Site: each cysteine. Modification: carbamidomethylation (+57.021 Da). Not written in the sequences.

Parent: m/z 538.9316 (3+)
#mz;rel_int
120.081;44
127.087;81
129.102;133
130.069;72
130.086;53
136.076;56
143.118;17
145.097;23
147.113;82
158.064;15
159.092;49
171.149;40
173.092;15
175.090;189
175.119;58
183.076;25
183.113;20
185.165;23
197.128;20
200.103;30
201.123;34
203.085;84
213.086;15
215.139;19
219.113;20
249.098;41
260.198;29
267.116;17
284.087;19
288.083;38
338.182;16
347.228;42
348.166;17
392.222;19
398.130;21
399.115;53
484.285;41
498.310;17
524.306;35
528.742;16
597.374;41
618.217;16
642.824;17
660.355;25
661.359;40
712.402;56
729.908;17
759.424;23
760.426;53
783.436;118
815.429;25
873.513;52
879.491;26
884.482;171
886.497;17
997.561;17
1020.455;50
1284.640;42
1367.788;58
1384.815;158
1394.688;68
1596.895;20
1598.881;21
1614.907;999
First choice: MAQGDDLTADLHSLK
Est. probability: 0.99
Modified residues: none
Formula: C67H111N19O25S
Calculated monoisotopic mass: 1613.7719 Da
Precursor mass error: +0.6 ppm
Explained intensity: 34%
Bonds covered: 11 of 14
Source protein: MMS19 nucleotide excision repair protein (NEMVEDRAFT_v1g212030, A7SGP8)
Stretches of unproven order: M1-A2, G4-D6
Annotation:
m/z 175.090: a2
m/z 884.482: y8
m/z 129.102: y1-H2O
m/z 783.436: y7
m/z 203.085: b2
m/z 147.113: y1
m/z 1394.688: y13-H2O
m/z 712.402: y6
m/z 130.086: y1-NH3
m/z 347.228: y3
m/z 1284.640: y12
m/z 597.374: y5
m/z 484.285: y4
m/z 288.083: int GDD
m/z 260.198: y2
m/z 392.222: y7++
m/z 642.824: y12++
m/z 997.561: y9
m/z 338.182: int LHS
m/z 618.217: b6

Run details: The sample was obtained from Nematostella vectensis. Proteolysis: trypsin. MS used: Q Exactive. Fragment m/z values are singly charged equivalents where a charge could be assigned, and as recorded otherwise.